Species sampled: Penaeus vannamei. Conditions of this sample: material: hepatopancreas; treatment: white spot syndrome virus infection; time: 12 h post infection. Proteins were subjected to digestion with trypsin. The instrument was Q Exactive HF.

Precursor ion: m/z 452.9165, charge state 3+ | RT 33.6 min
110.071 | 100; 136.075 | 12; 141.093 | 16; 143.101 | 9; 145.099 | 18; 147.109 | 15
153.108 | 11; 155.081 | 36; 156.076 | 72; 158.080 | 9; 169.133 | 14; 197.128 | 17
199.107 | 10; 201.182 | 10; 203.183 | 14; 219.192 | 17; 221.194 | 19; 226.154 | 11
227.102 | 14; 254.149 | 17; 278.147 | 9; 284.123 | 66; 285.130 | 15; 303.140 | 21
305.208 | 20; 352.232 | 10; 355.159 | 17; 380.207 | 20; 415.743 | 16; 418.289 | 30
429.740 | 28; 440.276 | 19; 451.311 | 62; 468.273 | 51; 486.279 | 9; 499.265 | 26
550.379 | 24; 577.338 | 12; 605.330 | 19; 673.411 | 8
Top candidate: (+304.21)-YHPGVPVFH
Confidence: 0.99
Molecular formula: C59[13C]7H93N16[15N]O14; Calculated mass: 1355.7293 Da; Intensity explained: 50%; Cleavages seen: 6 of 8; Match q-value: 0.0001; Protein match: Cysteine and histidine-rich domain-containing protein 1 (C7M84_023273, A0A3R7QYL6); Location: 174-182; Neutral mass: 1355.728 Da; Peptide ends: one end was not made by the enzyme
Assigned peaks:
imm. H	110.071
imm. Y	136.075
int. PG	155.081
y1	156.076
int. VP-CO	169.133
int. VP	197.128
int. PGV	254.149
y2	303.140
b4++	380.207
b5++	429.740
a1	440.276
b1	468.273
y4	499.265
a2	577.338
b2	605.330